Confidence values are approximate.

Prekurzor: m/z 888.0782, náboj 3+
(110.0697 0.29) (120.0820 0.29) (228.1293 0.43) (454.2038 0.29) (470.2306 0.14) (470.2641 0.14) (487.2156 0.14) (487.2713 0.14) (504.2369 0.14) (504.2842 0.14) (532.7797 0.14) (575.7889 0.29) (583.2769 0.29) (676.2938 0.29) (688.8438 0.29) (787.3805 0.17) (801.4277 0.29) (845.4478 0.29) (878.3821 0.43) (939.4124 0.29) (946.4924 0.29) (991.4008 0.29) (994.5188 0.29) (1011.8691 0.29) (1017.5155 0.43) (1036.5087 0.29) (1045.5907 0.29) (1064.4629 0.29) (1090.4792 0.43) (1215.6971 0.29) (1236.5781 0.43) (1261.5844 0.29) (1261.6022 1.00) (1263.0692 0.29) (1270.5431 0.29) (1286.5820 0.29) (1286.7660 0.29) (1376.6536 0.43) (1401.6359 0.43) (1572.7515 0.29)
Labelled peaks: 110.0697 Imm-H, 120.0820 Imm-F, 878.3821 b15++, 991.4008 b8, 1036.5087 y8, 1090.4792 b9, 1261.6022 y10, 1263.0692 y21++, 1286.5820 b11, 1376.6536 y11, 1401.6359 b12, 1572.7515 y13
Top candidate: HGFC[+57.0215]FIDNVPVDPQETEKLC[+57.0215]EK
Chance of being right: 0.90
Other possibilities: none close
Mods: carbamidomethylation on C4 and carbamidomethylation on C20
Formula: C116H176N30O38S2
Error: -2.8 ppm
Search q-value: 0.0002
Neutral mass: 2661.213 Da
Residues the ladder does not order: G2-N8, P10-V11, P13-Q14, T16-K22

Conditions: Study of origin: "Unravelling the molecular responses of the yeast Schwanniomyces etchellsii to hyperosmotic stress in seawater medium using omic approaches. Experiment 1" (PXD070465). The digest was prepared with trypsin. What were the spectra measured on? TripleTOF 6600+.